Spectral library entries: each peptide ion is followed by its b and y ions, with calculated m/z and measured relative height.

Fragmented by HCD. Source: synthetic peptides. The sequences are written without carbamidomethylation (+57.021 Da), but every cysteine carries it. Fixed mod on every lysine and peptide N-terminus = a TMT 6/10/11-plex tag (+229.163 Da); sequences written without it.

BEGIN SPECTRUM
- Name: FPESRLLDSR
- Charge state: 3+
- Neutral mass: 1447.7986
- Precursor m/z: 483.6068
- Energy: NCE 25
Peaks
262.151, 57.0 "y2"
377.239, 3.0 "b1"
423.743, 36.0 "y7(2+)"
490.262, 1.0 "y4"
536.821, 1.0 "b7(2+)"
594.335, 100.0 "b8(2+)"
603.346, 21.0 "y5"
637.851, 2.0 "b9(2+)"
END SPECTRUM

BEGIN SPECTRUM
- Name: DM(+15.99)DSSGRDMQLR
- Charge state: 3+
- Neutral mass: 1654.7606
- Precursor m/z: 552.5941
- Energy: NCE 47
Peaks
175.119, 100.0 "y1"
288.203, 15.0 "y2"
345.197, 49.0 "b1"
409.719, 2.0 "y6(2+)"
416.262, 18.0 "y3"
438.229, 25.0 "y7(2+)"
481.745, 11.0 "y8(2+)"
492.233, 8.0 "b2"
525.261, 72.0 "y9(2+)"
547.302, 63.0 "y4"
555.240, 4.0 "b8(2+)"
582.775, 13.0 "y10(2+)"
607.260, 8.0 "b3"
662.329, 38.0 "y5"
END SPECTRUM

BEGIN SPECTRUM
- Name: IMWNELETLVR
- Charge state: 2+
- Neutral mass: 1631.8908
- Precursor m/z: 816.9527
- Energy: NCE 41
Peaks
175.119, 100.0 "y1"
274.187, 12.0 "y2"
343.254, 100.0 "b1"
387.271, 13.0 "y3"
474.295, 63.0 "b2"
488.319, 47.0 "y4"
617.362, 7.0 "y5"
660.374, 26.0 "b3"
730.446, 27.0 "y6"
774.417, 41.0 "b4"
859.488, 11.0 "y7"
903.460, 73.0 "b5"
973.531, 17.0 "y8"
1016.544, 19.0 "b6"
1145.586, 20.0 "b7"
1159.611, 20.0 "y9"
1246.634, 10.0 "b8"
1290.651, 29.0 "y10"
END SPECTRUM

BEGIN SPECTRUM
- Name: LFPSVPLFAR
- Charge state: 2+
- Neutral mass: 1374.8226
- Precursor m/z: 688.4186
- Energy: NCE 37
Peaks
175.119, 40.0 "y1"
246.156, 5.0 "y2"
343.254, 100.0 "b1"
393.224, 4.0 "y3"
443.761, 1.0 "y8(2+)"
490.323, 67.0 "b2"
506.309, 1.0 "y4"
603.361, 24.0 "y5"
674.407, 22.0 "b4"
702.430, 6.0 "y6"
773.476, 53.0 "b5"
789.462, 8.0 "y7"
886.515, 99.0 "y8"
983.613, 13.0 "b7"
1033.583, 60.0 "y9"
1130.681, 4.0 "b8"
END SPECTRUM

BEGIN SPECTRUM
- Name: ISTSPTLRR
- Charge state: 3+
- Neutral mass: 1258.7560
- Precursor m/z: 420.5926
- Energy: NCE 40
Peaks
166.114, 1.0 "y2(2+)"
175.119, 100.0 "y1"
222.656, 3.0 "y3(2+)"
321.706, 12.0 "y5(2+)"
331.220, 3.0 "y2"
343.254, 44.0 "b1"
415.746, 1.0 "y7(2+)"
430.286, 41.0 "b2"
459.262, 7.0 "y8(2+)"
531.334, 27.0 "b3"
543.329, 2.0 "b8(2+)"
545.352, 4.0 "y4"
618.366, 18.0 "b4"
642.405, 7.0 "y5"
715.419, 1.0 "b5"
729.437, 3.0 "y6"
816.466, 2.0 "b6"
830.484, 2.0 "y7"
917.516, 5.0 "y8"
END SPECTRUM

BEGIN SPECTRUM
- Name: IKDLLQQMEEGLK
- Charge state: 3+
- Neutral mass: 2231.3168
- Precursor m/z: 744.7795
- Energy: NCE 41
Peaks
343.254, 7.0 "b1"
350.760, 2.0 "b2(2+)"
376.276, 34.0 "y1"
408.273, 100.0 "b3(2+)"
464.815, 35.0 "b4(2+)"
489.360, 9.0 "y2"
521.357, 26.0 "b5(2+)"
546.381, 32.0 "y3"
585.387, 36.0 "b6(2+)"
649.416, 27.0 "b7(2+)"
675.424, 20.0 "y4"
700.512, 3.0 "b2"
714.936, 4.0 "b8(2+)"
779.457, 5.0 "b9(2+)"
804.466, 18.0 "y5"
815.539, 21.0 "b3"
843.979, 2.0 "b10(2+)"
872.489, 2.0 "b11(2+)"
928.623, 9.0 "b4"
935.507, 15.0 "y6"
1041.707, 9.0 "b5"
1063.566, 4.0 "y7"
1169.766, 7.0 "b6"
1191.624, 3.0 "y8"
1297.824, 3.0 "b7"
1304.708, 1.0 "y9"
1417.792, 1.0 "y10"
END SPECTRUM

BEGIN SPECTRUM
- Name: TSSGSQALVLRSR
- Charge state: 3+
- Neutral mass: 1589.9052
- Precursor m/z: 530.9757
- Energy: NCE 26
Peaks
175.119, 100.0 "y1"
262.151, 15.4 "y2"
266.172, 7.7 "y4(2+)"
315.706, 7.7 "y5(2+)"
331.218, 15.4 "b1"
372.248, 23.1 "y6(2+)"
407.767, 15.4 "y7(2+)"
418.252, 15.4 "y3"
505.282, 7.7 "b3"
515.312, 38.5 "y9(2+)"
562.303, 46.1 "b4"
587.339, 15.4 "y11(2+)"
630.405, 30.8 "y5"
630.855, 23.1 "y12(2+)"
649.335, 38.5 "b5"
665.388, 30.8 "b11(2+)"
708.904, 69.2 "b12(2+)"
743.489, 15.4 "y6"
777.394, 30.8 "b6"
848.431, 84.6 "b7"
961.515, 23.1 "b8"
END SPECTRUM

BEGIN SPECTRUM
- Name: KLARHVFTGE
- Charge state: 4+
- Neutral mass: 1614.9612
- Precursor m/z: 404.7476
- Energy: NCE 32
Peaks
148.060, 55.0 "y1"
205.082, 21.0 "y2"
294.218, 6.0 "b1(2+)"
306.130, 2.0 "y3"
309.888, 5.0 "b4(3+)"
350.760, 2.0 "b2(2+)"
355.575, 66.0 "b5(3+)"
386.278, 3.0 "b3(2+)"
388.597, 86.0 "b6(3+)"
437.620, 100.0 "b7(3+)"
464.329, 29.0 "b4(2+)"
471.303, 53.0 "b8(3+)"
490.310, 90.0 "b9(3+)"
532.858, 16.0 "b5(2+)"
582.393, 18.0 "b6(2+)"
655.927, 8.0 "b7(2+)"
END SPECTRUM

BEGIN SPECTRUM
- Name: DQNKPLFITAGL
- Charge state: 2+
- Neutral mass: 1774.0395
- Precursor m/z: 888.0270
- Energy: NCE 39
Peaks
132.102, 4.0 "y1"
189.123, 9.0 "y2"
260.160, 1.0 "y3"
345.197, 26.0 "b1"
361.208, 2.0 "y4"
577.850, 91.0 "b6(2+)"
587.299, 14.0 "b3"
651.385, 100.0 "b7(2+)"
707.927, 29.0 "b8(2+)"
758.450, 17.0 "b9(2+)"
793.969, 3.0 "b10(2+)"
822.480, 4.0 "b11(2+)"
831.497, 1.0 "y8"
944.557, 10.0 "b4"
1041.609, 2.0 "b5"
1154.693, 4.0 "b6"
1301.762, 4.0 "b7"
END SPECTRUM